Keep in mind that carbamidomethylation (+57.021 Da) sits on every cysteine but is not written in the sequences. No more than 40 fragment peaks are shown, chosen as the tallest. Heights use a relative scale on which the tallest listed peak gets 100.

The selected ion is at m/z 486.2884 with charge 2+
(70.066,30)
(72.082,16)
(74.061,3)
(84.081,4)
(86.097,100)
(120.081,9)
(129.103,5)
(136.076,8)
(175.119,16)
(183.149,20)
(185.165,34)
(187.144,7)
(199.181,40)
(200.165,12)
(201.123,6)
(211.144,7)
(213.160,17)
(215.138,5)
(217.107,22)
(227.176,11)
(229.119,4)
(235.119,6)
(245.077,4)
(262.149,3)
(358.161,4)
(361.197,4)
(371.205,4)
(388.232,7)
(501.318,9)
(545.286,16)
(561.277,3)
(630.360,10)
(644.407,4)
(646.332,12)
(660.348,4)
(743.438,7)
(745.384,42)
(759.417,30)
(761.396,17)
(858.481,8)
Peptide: IVLTPCIR, near certain
Molecular formula: C43H78N12O11S | Monoisotopic mass: 970.5634 Da | Matched intensity: 52% | Backbone bonds with an ion: 5 of 7 | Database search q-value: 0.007 | Protein match: Pentafunctional AROM polypeptide (SMACR_02366, A0A8S8ZL03) | Measured neutral mass: 970.562 Da
Matched peaks: imm. P (70.066); imm. V (72.082); imm. T (74.061); imm. L/I (86.097); y1 (175.119); a2 (185.165); internal LT-CO (187.144); b2 (213.160); internal LT (215.138); y6-H2O^2+ (371.205); y4 (545.286); y5 (646.332); y6 (759.417); y7 (858.481)

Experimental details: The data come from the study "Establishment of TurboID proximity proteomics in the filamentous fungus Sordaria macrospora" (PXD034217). The sample originates from Sordaria macrospora. Sample conditions: material: mycelium; medium: Sordaria Westergaard's medium with 50 nM biotin and 40 mg/L arginine; time: 4 days growth; treatment: biotin boost 10 µM, 30 min; extract: biotin affinity purification (Strep-Tactin). Proteins were subjected to digestion with trypsin. These spectra were measured on Q Exactive HF. Charge deconvolution was applied to those fragments whose charge was readable.